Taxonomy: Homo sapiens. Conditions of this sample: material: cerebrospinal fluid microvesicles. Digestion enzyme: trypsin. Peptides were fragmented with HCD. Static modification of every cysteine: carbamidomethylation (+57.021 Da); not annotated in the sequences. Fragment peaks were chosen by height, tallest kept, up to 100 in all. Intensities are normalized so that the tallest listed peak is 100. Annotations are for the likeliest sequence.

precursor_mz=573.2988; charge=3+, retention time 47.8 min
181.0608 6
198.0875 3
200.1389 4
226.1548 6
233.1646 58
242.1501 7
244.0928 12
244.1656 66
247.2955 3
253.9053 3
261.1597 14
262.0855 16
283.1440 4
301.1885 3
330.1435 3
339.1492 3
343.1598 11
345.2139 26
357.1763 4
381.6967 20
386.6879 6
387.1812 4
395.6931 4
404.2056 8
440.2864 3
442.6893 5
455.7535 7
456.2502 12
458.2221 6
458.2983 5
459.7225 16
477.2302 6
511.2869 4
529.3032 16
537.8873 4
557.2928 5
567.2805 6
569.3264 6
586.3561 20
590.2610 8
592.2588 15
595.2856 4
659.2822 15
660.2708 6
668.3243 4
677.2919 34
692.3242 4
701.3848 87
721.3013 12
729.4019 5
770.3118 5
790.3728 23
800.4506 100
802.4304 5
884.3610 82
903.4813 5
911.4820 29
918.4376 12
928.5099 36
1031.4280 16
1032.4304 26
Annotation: 244.1656 y2 +PK, 345.2139 y3 +T, 458.2983 y4 +L, 586.3561 y5 +Q, 701.3848 y6 +D, 800.4506 y7 +V, 928.5099 y8 +Q, 802.4304 y14++, 262.0855 b2 +NM(ox), 590.2610 b5 +KEA, 677.2919 b6 +S, 339.1492 b6++, 790.3728 b7 +L, 395.6931 b7++, 918.4376 b8 +Q, 459.7225 b8++, 226.1548 y2-H2O, 440.2864 y4-H2O, 569.3264 y5-NH3, 911.4820 y8-NH3, 455.7535 y8-H2O++, 456.2502 y8-NH3++, 198.0875 b2-CH4SO, 659.2822 b6-H2O, 660.2708 b6-NH3, 330.1435 b6-H2O++, 386.6879 b7-H2O++, 387.1812 b7-NH3++, 242.1501 internal LQ, 244.0928 internal DQ, 343.1598 internal QVD, 357.1763 internal DQL, 458.2221 internal DQLT
Top candidate: NM(ox)KEASLQVDQLTPK
ID confidence: 0.99
Competing matches: none close
Precursor mass error: +1.7 ppm | Share of listed intensity explained: 64% | Bonds covered: 11 of 14 | Protein match: Contactin-associated protein-like 4 (CNTNAP4, Q9C0A0) | Stretches of unproven order: K3-A5, P14-K15